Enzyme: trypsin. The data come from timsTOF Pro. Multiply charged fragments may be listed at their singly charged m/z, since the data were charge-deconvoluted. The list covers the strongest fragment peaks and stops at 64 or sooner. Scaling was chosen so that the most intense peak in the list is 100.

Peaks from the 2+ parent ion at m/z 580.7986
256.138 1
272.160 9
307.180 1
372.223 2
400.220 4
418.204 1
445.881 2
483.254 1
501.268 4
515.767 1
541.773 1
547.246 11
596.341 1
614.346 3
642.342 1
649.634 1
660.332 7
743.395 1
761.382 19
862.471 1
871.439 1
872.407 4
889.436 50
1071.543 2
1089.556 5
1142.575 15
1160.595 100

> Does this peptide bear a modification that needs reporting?
Yes, lactylation on K2.

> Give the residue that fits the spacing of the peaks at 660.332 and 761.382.
The match is threonine (T): gap 101.050, residue mass 101.048.

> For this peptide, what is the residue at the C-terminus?
Arginine, written R.

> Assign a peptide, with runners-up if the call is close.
{"AK[+72.0211]QTLENER": "probable, 90%"}

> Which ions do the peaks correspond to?
ion	m/z
b2	272.160
a3	372.223
b3	400.220
y3	418.204
b4-18	483.254
b4	501.268
y4	547.246
b5-18	596.341
b5	614.346
y5	660.332
b6	743.395
y6	761.382
y7-17	872.407
y7	889.436
y8-18	1071.543
y8	1089.556
precursor	1160.595

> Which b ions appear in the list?
b2, b3, b4, b5 and b6.

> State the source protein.
Myosin-9 (Myh9, Q8VDD5), residues 1218 to 1226.

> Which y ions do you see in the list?
y3, y4, y5, y6, y7 and y8.